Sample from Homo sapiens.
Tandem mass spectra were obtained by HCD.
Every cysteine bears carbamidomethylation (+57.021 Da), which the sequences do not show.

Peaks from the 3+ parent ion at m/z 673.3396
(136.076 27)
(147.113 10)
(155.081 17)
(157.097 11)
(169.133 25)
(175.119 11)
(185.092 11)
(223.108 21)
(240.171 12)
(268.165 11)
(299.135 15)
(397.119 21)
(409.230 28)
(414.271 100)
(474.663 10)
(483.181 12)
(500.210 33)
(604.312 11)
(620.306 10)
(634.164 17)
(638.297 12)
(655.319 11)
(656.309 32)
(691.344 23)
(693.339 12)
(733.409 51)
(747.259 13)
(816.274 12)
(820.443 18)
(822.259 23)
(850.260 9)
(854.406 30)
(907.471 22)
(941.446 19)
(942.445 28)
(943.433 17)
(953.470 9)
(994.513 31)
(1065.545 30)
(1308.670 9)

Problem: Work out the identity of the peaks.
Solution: 157.097 -> a(2), 175.119 -> y(1), 185.092 -> b(2), 299.135 -> internal SPN, 409.230 -> y(3), 483.181 -> b(6)-NH3, 500.210 -> b(6), 733.409 -> y(6), 820.443 -> y(7), 854.406 -> b(10), 907.471 -> y(8), 953.470 -> b(11), 994.513 -> y(9), 1065.545 -> y(10), 1308.670 -> y(13)

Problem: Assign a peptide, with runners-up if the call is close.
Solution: PSSGGNPLSGVASSSPNLPHR
How sure: secure, 99%